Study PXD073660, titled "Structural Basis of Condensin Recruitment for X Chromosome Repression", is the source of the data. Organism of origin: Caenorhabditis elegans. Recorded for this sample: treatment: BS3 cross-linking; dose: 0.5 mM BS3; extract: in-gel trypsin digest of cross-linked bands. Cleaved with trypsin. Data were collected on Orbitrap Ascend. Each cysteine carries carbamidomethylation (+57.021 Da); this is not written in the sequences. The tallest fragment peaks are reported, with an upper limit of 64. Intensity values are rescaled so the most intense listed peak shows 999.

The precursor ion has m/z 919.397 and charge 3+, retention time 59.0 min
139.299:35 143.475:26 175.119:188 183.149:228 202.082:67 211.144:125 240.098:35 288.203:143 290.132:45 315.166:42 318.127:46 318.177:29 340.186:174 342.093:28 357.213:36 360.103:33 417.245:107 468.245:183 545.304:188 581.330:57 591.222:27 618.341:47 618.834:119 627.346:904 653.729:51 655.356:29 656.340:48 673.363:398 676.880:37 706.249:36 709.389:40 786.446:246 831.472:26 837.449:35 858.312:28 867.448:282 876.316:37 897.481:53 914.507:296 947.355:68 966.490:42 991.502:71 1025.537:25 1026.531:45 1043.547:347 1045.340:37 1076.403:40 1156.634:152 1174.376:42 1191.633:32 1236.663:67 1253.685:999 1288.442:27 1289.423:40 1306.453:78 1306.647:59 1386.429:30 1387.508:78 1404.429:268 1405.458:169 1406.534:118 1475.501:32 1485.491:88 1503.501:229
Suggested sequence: MWSGEDS[Phospho]TAEDDVPLEQIQQEIR
Estimated probability: 65%
Runners-up: MWSGEDST[Phospho]AEDDVPLEQIQQEIR (confidence 30%)
The site of the modification is ambiguous.
Protein's organism: Caenorhabditis elegans
Assigned peaks (top candidate): y1 at 175.119; int. PL-CO at 183.149; int. PL at 211.144; y2 at 288.203; a2 at 290.132; b2 at 318.127; int. PLE at 340.186; int. EDD-H2O at 342.093; int. EDD at 360.103; y3 at 417.245; int. PLEQ at 468.245; y4 at 545.304; int. PLEQI at 581.330; b5 at 591.222; y10-H2O²⁺ at 618.341; y10-NH3²⁺ at 618.834; y10²⁺ at 627.346; y5-H2O at 655.356; y5-NH3 at 656.340; y5 at 673.363; y11²⁺ at 676.880; b6 at 706.249; int. PLEQIQ at 709.389; y6 at 786.446; b8-H3PO4 at 876.316; y7-NH3 at 897.481; y7 at 914.507; b9-H3PO4 at 947.355; y8-H2O at 1025.537; y8 at 1043.547; b9 at 1045.340; b10-H3PO4 at 1076.403; y9 at 1156.634; b10 at 1174.376; y10-NH3 at 1236.663; y10 at 1253.685; b12-H3PO4 at 1306.453; b12-H2O at 1386.429; b12 at 1404.429; a13 at 1475.501; b13-H2O at 1485.491; b13 at 1503.501